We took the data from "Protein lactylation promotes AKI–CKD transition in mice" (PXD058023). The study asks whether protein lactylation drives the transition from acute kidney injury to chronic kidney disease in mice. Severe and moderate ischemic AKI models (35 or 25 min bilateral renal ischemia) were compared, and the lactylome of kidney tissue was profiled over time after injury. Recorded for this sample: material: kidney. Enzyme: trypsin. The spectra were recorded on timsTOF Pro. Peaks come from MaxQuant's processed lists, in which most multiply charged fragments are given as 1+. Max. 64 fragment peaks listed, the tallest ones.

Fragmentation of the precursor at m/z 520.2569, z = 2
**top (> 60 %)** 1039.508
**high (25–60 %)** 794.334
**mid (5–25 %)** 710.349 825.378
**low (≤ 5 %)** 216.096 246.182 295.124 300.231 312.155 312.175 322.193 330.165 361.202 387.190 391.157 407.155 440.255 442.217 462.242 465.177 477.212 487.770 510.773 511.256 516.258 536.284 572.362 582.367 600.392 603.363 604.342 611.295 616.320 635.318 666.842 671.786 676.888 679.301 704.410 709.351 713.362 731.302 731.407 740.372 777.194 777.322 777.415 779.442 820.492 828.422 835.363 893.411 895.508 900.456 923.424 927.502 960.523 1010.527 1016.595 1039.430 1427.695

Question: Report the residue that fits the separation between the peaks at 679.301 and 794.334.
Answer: The residue matching the gap of 115.033 is aspartate (D), residue mass 115.027.

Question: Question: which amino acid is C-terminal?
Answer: K, that is, lysine.

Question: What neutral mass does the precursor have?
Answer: Multiplying (m/z − 1.00728) by 2 gives a neutral mass of 1038.499 Da.

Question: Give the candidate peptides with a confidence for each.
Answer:
1) K[+86.0368]DWYDVK (confidence 90%)

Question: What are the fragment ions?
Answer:
* 246.182 = y2
* 312.155 = b2-H2O
* 330.165 = b2
* 361.202 = y3
* 465.177 = int(DWY)
* 511.256 = prec-H2O(2+)
* 679.301 = b4
* 710.349 = y5
* 777.322 = b5-NH3
* 794.334 = b5
* 825.378 = y6
* 893.411 = b6
* 1039.508 = prec

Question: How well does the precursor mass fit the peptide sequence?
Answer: Taking 520.2584 as the calculated m/z, the error equals -2.8 ppm.

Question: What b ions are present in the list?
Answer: b2, b4, b5 and b6.